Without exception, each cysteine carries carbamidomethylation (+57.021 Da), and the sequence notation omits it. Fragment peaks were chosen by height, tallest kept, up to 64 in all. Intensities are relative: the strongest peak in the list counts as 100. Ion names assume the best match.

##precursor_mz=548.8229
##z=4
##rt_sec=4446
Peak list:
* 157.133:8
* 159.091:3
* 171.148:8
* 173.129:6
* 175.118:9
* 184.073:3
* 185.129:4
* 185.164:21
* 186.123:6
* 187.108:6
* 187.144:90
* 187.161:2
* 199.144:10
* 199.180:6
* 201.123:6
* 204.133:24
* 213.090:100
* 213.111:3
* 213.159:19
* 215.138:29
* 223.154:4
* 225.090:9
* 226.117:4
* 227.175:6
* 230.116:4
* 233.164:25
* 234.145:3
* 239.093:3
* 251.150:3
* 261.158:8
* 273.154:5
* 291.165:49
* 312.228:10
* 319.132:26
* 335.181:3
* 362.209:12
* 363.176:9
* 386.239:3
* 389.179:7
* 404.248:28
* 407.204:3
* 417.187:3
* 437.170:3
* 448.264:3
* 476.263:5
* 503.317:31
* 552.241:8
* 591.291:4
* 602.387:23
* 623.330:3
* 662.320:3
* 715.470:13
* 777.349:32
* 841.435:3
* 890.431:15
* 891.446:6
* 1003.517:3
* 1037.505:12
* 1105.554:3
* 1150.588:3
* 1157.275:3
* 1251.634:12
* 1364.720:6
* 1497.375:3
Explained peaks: 204.133 y2 +GK | 291.165 y3 +S | 404.248 y4 +L | 503.317 y5 +V | 602.387 y6 +V | 715.470 y7 +L | 215.138 b2 +TI | 362.209 b3 +F | 1251.634 b11 | 1364.720 b12 +L | 186.123 y2-18 | 187.108 y2-17 | 273.154 y3-18 | 386.239 y4-18 | 187.144 a2 | 171.148 int(VV-28) | 173.129 int(LS-28) | 185.164 int(LV-28) | 199.144 int(VV) | 199.180 int(LI-28) | 201.123 int(LS) | 213.159 int(LV) | 223.154 int(HI-28) | 226.117 int(PQ) | 227.175 int(LI) | 233.164 int(IF-28) | 251.150 int(HI) | 261.158 int(IF) | 312.228 int(LVV) | 363.176 int(PQH) | 476.263 int(LPQH) | 591.291 int(PQHID) | 662.320 int(PQHIDA)
Top candidate: TIFLPQHIDADLILVVLSGK, probability 99%
Formula: C103H170N24O28 | Monoisotopic mass: 2191.2616 Da | Mass error: +0.4 ppm | Observed mass: 2191.262 Da | Peptide ends: one end was not made by the enzyme | Residues the ladder does not order: T1-I2, L4-D11, G19-K20

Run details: The protease used was trypsin. The data were collected using HCD fragmentation.